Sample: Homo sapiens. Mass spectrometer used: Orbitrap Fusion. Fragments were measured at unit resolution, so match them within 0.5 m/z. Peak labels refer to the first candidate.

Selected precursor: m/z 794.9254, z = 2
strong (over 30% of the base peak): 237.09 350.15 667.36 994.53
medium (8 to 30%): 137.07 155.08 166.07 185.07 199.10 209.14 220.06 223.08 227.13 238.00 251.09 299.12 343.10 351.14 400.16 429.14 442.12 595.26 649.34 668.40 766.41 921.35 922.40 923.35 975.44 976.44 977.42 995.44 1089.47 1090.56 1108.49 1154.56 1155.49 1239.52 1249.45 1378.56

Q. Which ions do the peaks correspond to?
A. y1 at 155.08 | y3 at 299.12 | y4 at 400.16 | y7 at 667.36 | y8 at 766.41 | y10 at 994.53 | y11 at 1108.49 | y12 at 1239.52 | b2 at 237.09 | b3 at 350.15 | b5 at 595.26 | b8 at 922.40 | y1-H2O at 137.07 | y7-H2O at 649.34 | y10-H2O at 976.44 | y11-H2O at 1090.56 | b2-NH3 at 220.06 | a2 at 209.14 | b3 13C at 351.14 | y7 13C at 668.40 | b8 13C at 923.35 | y10 13C at 995.44

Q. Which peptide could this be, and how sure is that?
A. VHLMNPMVPGLTGSK(+8) (confidence 99%)

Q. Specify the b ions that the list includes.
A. b2, b3, b5 and b8.

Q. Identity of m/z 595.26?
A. The ion observed at m/z 595.26 is b5. It represents the first 5 residues (VHLMN), charge 1+.

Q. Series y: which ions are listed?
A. y1, y3, y4, y7, y8, y10, y11 and y12.

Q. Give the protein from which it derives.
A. Tyrosine--tRNA ligase, cytoplasmic (YARS1, P54577), residues 208 to 222.